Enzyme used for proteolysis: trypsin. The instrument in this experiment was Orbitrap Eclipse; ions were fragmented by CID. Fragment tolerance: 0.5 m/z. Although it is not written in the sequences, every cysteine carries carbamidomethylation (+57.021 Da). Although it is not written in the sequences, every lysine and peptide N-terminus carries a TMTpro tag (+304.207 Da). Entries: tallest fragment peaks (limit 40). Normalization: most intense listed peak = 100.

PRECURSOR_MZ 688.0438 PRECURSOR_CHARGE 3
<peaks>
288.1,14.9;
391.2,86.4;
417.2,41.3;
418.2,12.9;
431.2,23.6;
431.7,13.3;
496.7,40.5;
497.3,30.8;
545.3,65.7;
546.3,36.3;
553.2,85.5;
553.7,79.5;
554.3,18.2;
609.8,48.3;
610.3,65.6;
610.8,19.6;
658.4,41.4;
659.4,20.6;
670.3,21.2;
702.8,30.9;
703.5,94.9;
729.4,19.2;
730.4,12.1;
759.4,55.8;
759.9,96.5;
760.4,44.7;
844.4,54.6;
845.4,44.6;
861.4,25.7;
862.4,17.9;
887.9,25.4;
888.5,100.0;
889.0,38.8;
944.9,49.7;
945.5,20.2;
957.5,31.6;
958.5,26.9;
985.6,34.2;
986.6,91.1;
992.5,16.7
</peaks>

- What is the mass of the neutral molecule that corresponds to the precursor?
  2061.110 Da, the result of (m/z minus 1.00728) times 3.

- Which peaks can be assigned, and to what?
  288.1 (y2), 417.2 (y3), 418.2 (y3 M+1), 431.2 (b6^2), 545.3 (y4), 553.2 (b8^2), 610.3 (b9^2), 658.4 (y5), 659.4 (y5 M+1), 702.8 (b11^2), 729.4 (y6), 759.9 (b12^2), 844.4 (y7), 861.4 (b6), 862.4 (b6 M+1), 888.5 (b14^2), 944.9 (b15^2), 957.5 (y8), 992.5 (b7)

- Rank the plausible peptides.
  GAIEADMLLDAIQELR
Confidence in the match: 99%

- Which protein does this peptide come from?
  Division initiation protein (KY5_1114c, A0A291Q3E7), residues 162 to 177.